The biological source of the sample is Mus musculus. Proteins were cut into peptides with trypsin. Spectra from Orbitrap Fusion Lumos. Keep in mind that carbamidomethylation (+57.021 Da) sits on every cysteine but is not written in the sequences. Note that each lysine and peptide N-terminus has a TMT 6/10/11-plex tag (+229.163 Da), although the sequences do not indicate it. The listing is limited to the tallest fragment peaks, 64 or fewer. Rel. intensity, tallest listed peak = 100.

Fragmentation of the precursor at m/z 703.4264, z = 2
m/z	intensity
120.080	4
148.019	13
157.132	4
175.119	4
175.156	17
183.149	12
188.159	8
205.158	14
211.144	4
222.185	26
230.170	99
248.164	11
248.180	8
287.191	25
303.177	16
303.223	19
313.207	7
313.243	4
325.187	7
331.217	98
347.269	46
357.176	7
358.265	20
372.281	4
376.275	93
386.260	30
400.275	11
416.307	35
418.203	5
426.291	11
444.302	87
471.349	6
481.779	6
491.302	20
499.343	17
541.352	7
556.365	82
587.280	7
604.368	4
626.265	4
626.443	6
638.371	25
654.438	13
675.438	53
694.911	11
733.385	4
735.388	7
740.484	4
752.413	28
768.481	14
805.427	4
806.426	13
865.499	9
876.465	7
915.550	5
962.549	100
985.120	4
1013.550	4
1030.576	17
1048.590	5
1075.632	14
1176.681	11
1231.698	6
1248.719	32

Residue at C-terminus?
Lysine [K].

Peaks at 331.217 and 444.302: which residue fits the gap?
The peaks are 113.085 apart, matching leucine or isoleucine (L/I) with residue mass 113.084.

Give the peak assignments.
120.08 (immonium F), 183.15 (internal LP-CO), 211.14 (internal LP), 230.17 (tag ion), 303.22 (a1), 325.19 (internal PLN), 331.22 (b1), 358.27 (y1-H2O), 376.28 (y1), 416.31 (a2), 426.29 (b2-H2O), 444.30 (b2), 481.78 (y6^2), 491.30 (y2), 541.35 (b3), 587.28 (internal PLNFD), 626.44 (a4), 638.37 (y3), 654.44 (b4), 694.91 (parent-NH3^2), 735.39 (y4-NH3), 740.48 (a5), 752.41 (y4), 768.48 (b5), 865.50 (y5), 915.55 (b6), 962.55 (y6), 1013.55 (b7-NH3), 1030.58 (b7), 1075.63 (y7)

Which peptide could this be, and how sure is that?
TLPLNFDK (0.99)

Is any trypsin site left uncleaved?
None were missed.

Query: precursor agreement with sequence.
Computed m/z 703.4264, giving 0.0 ppm error.

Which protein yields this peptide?
Pregnancy zone protein (Pzp, Q61838), residues 1366 to 1373.